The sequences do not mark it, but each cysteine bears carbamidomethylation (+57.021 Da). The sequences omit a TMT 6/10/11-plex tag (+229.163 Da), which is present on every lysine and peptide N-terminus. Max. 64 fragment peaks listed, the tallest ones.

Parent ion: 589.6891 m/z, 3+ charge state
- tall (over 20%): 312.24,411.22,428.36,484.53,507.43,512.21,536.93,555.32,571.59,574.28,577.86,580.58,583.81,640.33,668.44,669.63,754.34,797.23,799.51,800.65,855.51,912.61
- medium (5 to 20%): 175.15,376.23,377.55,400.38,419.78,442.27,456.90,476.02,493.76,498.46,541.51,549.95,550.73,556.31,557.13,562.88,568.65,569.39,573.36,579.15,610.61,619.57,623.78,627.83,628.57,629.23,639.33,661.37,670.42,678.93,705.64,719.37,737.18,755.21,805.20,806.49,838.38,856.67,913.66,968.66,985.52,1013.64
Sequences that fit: {"VIILMLTNQTVHR": 0.99}
Modifications: only the fixed ones | Chemical formula: C76[13C]4H140N21[15N]O20S | Monoisotopic mass: 1766.0440 Da | Error: +0.9 ppm | Share of listed intensity explained: 60% | Bonds covered: 10 of 12 | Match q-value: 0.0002 | Observed mass: 1766.045 Da
Ions assigned: 799.51 -> b5 | 668.44 -> b4 | 797.23 -> b12^2 | 855.51 -> y7 | 555.32 -> b3 or b8-H2O^2 | 754.34 -> y6 | 512.21 -> y4 | 484.53 -> y8^2 | 640.33 -> y5 | 428.36 -> y7^2 | 507.43 -> b7^2 | 583.81 -> precursor-H2O^3 | 669.63 -> b4 iso1 | 312.24 -> y2 | 912.61 -> b6 | 411.22 -> y3 | 800.65 -> b5 iso1 | 678.93 -> b10^2 | 498.46 -> b7-H2O^2 | 838.38 -> y7-NH3 | 456.90 -> b6^2 | 755.21 -> y6 iso1 | 442.27 -> b2 | 1013.64 -> b7 | 628.57 -> b9^2 | 856.67 -> y7 iso1 | 619.57 -> b9-H2O^2 | 377.55 -> y6^2 | 913.66 -> b6 iso1 | 175.15 -> y1

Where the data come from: Sample source (organism): Homo sapiens. The sample: material: cells; health: high grade serous ovarian cancer; extract: acetyl-lysine peptide enrichment (acetylome); multiplexed conditions: cell line pairs (platinum-sensitive and resistant), carboplatin 8 h, 24 h or vehicle, plus bridge channel. Proteolysis was carried out with trypsin. Instrument used: Orbitrap Fusion. Fragmentation used: CID. Expect fragment mass errors of up to 0.5 m/z.